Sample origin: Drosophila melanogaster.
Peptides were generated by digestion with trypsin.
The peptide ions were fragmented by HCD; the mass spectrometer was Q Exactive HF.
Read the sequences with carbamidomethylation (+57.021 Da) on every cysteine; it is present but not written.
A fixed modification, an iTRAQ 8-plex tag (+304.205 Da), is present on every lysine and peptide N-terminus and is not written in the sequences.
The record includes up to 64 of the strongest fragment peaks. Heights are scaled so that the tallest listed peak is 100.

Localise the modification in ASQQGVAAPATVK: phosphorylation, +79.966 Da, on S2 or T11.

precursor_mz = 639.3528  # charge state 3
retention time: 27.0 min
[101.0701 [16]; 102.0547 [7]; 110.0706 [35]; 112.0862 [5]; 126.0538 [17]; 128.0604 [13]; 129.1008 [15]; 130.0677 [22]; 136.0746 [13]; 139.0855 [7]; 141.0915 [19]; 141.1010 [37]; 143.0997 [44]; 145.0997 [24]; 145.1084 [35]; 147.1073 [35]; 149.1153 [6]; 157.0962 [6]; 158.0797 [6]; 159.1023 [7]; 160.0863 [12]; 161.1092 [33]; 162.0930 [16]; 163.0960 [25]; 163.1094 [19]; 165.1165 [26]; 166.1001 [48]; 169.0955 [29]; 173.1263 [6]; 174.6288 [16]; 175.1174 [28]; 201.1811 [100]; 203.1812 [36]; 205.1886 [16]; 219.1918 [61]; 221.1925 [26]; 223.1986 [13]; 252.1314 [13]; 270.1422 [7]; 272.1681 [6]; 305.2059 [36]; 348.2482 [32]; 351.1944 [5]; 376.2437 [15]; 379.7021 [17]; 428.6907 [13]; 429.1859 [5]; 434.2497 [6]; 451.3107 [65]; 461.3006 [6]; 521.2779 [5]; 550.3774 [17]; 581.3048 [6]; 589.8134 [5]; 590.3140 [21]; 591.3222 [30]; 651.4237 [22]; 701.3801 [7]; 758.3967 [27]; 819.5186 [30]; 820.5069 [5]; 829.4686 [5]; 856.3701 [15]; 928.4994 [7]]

Modification site S2, peptide AS(ph)QQGVAAPATVK. Checked against y3 at 651.4237, y5 at 819.5186 and b5 at 856.3701: S2 fits, no fit for T11.

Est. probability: 99%
What each peak is:
451.3107 y1
305.2059 intact tag
348.2482 a1
819.5186 y5
758.3967 b5-H3PO4
651.4237 y3
550.3774 y2
101.0701 Q immonium
376.2437 b1
856.3701 b5
928.4994 b7-H3PO4
701.3801 b4-H3PO4